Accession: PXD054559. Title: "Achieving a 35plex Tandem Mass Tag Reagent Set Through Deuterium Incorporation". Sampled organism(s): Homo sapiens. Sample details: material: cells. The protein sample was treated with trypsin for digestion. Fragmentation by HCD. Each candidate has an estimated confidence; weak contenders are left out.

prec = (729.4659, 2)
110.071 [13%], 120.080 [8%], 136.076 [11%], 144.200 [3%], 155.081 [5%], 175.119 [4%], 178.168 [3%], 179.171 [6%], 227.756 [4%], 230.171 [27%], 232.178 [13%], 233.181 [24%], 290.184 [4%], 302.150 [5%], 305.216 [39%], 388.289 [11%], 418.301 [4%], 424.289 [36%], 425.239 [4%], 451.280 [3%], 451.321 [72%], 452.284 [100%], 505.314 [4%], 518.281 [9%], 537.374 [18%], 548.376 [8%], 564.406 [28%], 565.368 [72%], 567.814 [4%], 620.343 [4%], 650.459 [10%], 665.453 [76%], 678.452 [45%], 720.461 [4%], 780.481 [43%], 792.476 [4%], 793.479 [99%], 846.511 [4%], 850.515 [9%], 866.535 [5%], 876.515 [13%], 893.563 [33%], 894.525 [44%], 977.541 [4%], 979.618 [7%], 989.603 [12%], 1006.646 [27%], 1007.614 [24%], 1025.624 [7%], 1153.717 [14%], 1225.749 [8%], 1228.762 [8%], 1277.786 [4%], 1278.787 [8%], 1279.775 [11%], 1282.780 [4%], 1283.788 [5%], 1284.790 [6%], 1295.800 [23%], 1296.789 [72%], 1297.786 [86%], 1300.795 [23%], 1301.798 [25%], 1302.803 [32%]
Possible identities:
#1 (tmtpro)-FLLDTLK(tmtpro) (confidence 80%)
#2 (tmtpro)-FILDTLK(tmtpro) (confidence 20%)
I/L variants: identical fragment masses.
Peak annotations for the first candidate:
110.071 [13%] = n/a, 120.080 [8%] = Imm-F, 136.076 [11%] = n/a, 144.200 [3%] = n/a, 155.081 [5%] = n/a, 175.119 [4%] = n/a, 178.168 [3%] = n/a, 179.171 [6%] = n/a, 227.756 [4%] = n/a, 230.171 [27%] = n/a, 232.178 [13%] = n/a, 233.181 [24%] = n/a, 290.184 [4%] = n/a, 302.150 [5%] = n/a, 305.216 [39%] = whole tag, 388.289 [11%] = n/a, 418.301 [4%] = n/a, 424.289 [36%] = a(1), 425.239 [4%] = n/a, 451.280 [3%] = n/a, 451.321 [72%] = y(1), 452.284 [100%] = b(1), 505.314 [4%] = n/a, 518.281 [9%] = n/a, 537.374 [18%] = a(2), 548.376 [8%] = n/a, 564.406 [28%] = y(2), 565.368 [72%] = b(2), 567.814 [4%] = n/a, 620.343 [4%] = n/a, 650.459 [10%] = a(3), 665.453 [76%] = y(3), 678.452 [45%] = b(3), 720.461 [4%] = prec-18^2, 780.481 [43%] = y(4), 792.476 [4%] = n/a, 793.479 [99%] = b(4), 846.511 [4%] = n/a, 850.515 [9%] = n/a, 866.535 [5%] = a(5), 876.515 [13%] = b(5)-18, 893.563 [33%] = y(5), 894.525 [44%] = b(5), 977.541 [4%] = n/a, 979.618 [7%] = a(6), 989.603 [12%] = b(6)-18, 1006.646 [27%] = y(6), 1007.614 [24%] = b(6), 1025.624 [7%] = n/a, 1153.717 [14%] = n/a, 1225.749 [8%] = n/a, 1228.762 [8%] = n/a, 1277.786 [4%] = n/a, 1278.787 [8%] = n/a, 1279.775 [11%] = n/a, 1282.780 [4%] = n/a, 1283.788 [5%] = n/a, 1284.790 [6%] = n/a, 1295.800 [23%] = n/a, 1296.789 [72%] = n/a, 1297.786 [86%] = n/a, 1300.795 [23%] = n/a, 1301.798 [25%] = n/a, 1302.803 [32%] = n/a